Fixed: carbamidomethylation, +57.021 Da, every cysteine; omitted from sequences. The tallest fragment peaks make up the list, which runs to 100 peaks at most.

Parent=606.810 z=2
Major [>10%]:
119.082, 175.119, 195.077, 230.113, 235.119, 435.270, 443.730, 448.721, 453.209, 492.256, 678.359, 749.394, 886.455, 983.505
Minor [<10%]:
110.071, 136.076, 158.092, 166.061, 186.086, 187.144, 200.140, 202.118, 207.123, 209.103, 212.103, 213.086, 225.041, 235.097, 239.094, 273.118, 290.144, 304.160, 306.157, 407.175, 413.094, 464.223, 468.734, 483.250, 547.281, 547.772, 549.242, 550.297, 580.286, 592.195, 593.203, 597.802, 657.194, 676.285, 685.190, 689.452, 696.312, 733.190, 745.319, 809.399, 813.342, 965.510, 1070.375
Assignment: TQPHAQDFLR (0.99)
Matched intensity: 76% | Bond coverage: 7 of 9 | Source protein: Malonate--CoA ligase ACSF3, mitochondrial (ACSF3, Q4G176) | Residues: 309-318 | Organism: Homo sapiens | Measured neutral mass: 1211.605 Da
Fragment assignments:
110.071 H immonium
158.092 y1-NH3
175.119 y1
202.118 a2
207.123 int PH-CO
209.103 int HA
212.103 b2-H2O
213.086 b2-NH3
230.113 b2
235.119 int PH
306.157 int PHA
435.270 y3
443.730 y7²⁺
464.223 b4
483.250 y8-H2O²⁺
492.256 y8²⁺
547.281 y9-H2O²⁺
547.772 y9-NH3²⁺
549.242 int PHAQD
550.297 y4
597.802 parent-H2O²⁺
678.359 y5
696.312 int PHAQDF
749.394 y6
886.455 y7
983.505 y8

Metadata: This sample is of Homo sapiens origin. For these spectra the fragmentation method was HCD.